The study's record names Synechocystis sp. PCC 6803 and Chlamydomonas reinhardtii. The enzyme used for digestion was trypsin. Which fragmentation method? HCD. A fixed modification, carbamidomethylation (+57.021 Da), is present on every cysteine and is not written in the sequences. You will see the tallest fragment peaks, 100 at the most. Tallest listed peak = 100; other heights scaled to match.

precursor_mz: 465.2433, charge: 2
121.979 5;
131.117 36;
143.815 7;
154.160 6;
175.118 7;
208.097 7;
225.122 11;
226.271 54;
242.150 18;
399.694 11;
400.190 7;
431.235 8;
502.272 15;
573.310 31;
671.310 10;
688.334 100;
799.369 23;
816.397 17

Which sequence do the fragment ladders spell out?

The uncharged mass of the precursor at m/z 465.2433 (2+) is 928.472 Da.

y-ion ladder, read starting at the C-terminus, from H2O plus a proton (19.018):
y1 175.118: +156.100 = R
y ion 431.235: +256.117 = perhaps Q + Q
y ion 502.272: +71.037 = A
y ion 573.310: +71.038 = A
y ion 688.334: +115.024 = D
y ion 816.397: +128.063 = Q
What is left from the last y ion to MH+: 113.08 = L/I

From these steps alone: LQDAA(256.117 Da)R. L stands for leucine or isoleucine, which have the same mass.

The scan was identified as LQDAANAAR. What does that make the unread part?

256.117 Da is NAA, whose residues add up to 256.117.
Whole peptide: calculated 928.473 Da, measured 928.472.

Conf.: firm
Marked peaks: 175.118: y(1); 225.122: b(2)-NH3; 242.150: b(2); 399.694: y(8)-H2O^2+; 400.190: y(8)-NH3^2+; 431.235: y(4); 502.272: y(5); 573.310: y(6); 671.310: y(7)-NH3; 688.334: y(7); 799.369: y(8)-NH3; 816.397: y(8)